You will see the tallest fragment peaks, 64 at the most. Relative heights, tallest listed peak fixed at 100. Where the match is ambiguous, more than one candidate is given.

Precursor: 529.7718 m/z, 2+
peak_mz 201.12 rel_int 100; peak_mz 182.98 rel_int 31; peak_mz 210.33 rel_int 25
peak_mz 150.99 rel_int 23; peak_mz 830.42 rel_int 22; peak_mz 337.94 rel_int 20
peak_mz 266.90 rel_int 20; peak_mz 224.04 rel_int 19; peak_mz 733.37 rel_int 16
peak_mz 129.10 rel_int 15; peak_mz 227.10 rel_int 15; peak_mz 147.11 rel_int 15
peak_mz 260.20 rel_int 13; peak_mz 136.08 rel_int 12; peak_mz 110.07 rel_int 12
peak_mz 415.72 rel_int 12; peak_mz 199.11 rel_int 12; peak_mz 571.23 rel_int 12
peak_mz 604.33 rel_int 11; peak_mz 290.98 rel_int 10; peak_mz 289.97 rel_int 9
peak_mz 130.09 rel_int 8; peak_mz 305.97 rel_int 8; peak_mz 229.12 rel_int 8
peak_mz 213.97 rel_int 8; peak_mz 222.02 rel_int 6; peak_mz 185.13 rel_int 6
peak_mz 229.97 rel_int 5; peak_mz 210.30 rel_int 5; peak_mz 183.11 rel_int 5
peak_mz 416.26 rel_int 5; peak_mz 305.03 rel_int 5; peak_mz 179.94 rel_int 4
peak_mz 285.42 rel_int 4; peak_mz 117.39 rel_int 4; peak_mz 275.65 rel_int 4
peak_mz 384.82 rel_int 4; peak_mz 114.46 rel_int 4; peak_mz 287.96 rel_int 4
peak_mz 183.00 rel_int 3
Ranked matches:
#1 DLPETNELK, probability 0.99
PTMs: none
Formula: C45H75N11O18
Precursor mass error: -0.1 ppm
Bonds covered: 5 of 8
Order not fixed by the main ion series: D1-L2, T5-E7
Peaks accounted for: 201.12 (a2), 830.42 (y7), 733.37 (y6), 129.10 (y1-H2O), 147.11 (y1), 260.20 (y2), 415.72 (y7++), 571.23 (internal PETNE), 604.33 (y5), 130.09 (y1-NH3), 229.12 (b2)

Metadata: Sample: Bacillus subtilis subsp. subtilis str. 168. Experimental condition: strain: 168. Protease for the digest: trypsin. Tandem mass spectra were obtained on Q Exactive.